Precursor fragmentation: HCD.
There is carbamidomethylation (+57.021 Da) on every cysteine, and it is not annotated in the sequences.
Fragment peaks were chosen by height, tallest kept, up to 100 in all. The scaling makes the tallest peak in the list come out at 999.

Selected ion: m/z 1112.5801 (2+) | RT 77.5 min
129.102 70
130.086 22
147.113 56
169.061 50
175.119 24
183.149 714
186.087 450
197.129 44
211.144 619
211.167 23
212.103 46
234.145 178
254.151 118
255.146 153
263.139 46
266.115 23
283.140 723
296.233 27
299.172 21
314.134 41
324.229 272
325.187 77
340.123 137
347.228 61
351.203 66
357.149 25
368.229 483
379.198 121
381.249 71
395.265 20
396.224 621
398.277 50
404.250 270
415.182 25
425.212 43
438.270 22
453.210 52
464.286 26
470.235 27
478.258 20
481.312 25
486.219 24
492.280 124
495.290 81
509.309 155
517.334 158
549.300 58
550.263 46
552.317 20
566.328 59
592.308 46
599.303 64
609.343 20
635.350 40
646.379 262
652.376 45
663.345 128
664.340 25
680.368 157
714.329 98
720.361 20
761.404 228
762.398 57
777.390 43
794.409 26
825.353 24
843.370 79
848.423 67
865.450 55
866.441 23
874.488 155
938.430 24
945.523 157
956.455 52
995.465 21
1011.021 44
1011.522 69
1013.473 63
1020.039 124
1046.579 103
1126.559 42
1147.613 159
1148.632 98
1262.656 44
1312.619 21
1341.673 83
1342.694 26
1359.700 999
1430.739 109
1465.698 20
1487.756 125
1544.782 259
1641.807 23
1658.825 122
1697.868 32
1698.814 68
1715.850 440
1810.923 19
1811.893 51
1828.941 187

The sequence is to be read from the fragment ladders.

Converting the precursor at m/z 1112.5801 (2+) to neutral mass gives 2223.146 Da.

y series, read from the C-terminus, starting from water plus a proton (19.018):
y1 147.113: +128.095 = K
y2 234.145: +87.032 = S
y3 347.228: +113.083 = L/I
y4 404.250: +57.022 = G
y5 517.334: +113.084 = L/I
y6 646.379: +129.045 = E
y7 761.404: +115.025 = D
y8 874.488: +113.084 = L/I
y9 945.523: +71.035 = A
y10 1046.579: +101.056 = T
y11 1147.613: +101.034 = T
y12 1262.656: +115.043 = D
y13 1359.700: +97.044 = P
y14 1430.739: +71.039 = A
y15 1487.756: +57.017 = G
y16 1544.782: +57.026 = G
y17 1658.825: +114.043 = N
y18 1715.850: +57.025 = G
y19 1828.941: +113.091 = L/I
Step from the last y ion to MH+: 395.21 = an open gap

From the N-terminus, the b series, with one proton (1.007) as its origin:
b2 186.087: +185.080 = a gap (could be A + N, or G + Q, in either order)
b3 283.140: +97.053 = P
b4 396.224: +113.084 = L/I
b5 509.309: +113.085 = L/I
b6 566.328: +57.019 = G
b7 680.368: +114.040 = N
b(n) 794.409: +114.041 = a mass that would fit N, or G + G
b(n) 865.450: +71.041 = A

Putting the steps together: [gap 185.080]PLLGNGGAPDTTALDELGLSK. This is not a full sequence. Each L may be isoleucine.

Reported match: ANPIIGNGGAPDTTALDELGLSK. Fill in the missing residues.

185.080: AN, 185.080 by calculation
Its calculated mass is 2223.138 Da, and the precursor gives 2223.146.

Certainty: secure
Peak assignments:
- y1-H2O, 129.102
- y1-NH3, 130.086
- y1, 147.113
- b2-NH3, 169.061
- int. PI-CO, 183.149
- b2, 186.087
- int. PI, 211.144
- int. NP, 212.103
- y2, 234.145
- a3, 255.146
- b3-NH3, 266.115
- b3, 283.140
- int. PDT, 314.134
- int. PII, 324.229
- int. NPI, 325.187
- y3, 347.228
- a4, 368.229
- b4-NH3, 379.198
- int. PIIG, 381.249
- b4, 396.224
- y4, 404.250
- int. PDTT, 415.182
- int. NPII, 438.270
- a5, 481.312
- int. PDTTA, 486.219
- b5-NH3, 492.280
- int. PIIGN, 495.290
- b5, 509.309
- y5, 517.334
- b6-NH3, 549.300
- int. PIIGNG, 552.317
- b6, 566.328
- int. PDTTAL, 599.303
- y6, 646.379
- a7, 652.376
- b7-NH3, 663.345
- b7, 680.368
- b8-NH3, 720.361
- y7, 761.404
- b9-NH3, 777.390
- b9, 794.409
- b10-NH3, 848.423
- b10, 865.450
- y8, 874.488
- y9, 945.523
- y21-H2O^2, 1011.021
- y21-NH3^2, 1011.522
- y21^2, 1020.039
- y10, 1046.579
- y11, 1147.613
- y12, 1262.656
- y13, 1359.700
- y14, 1430.739
- y15, 1487.756
- y16, 1544.782
- y17-NH3, 1641.807
- y17, 1658.825
- y18-NH3, 1698.814
- y18, 1715.850
- y19-H2O, 1810.923
- y19-NH3, 1811.893
- y19, 1828.941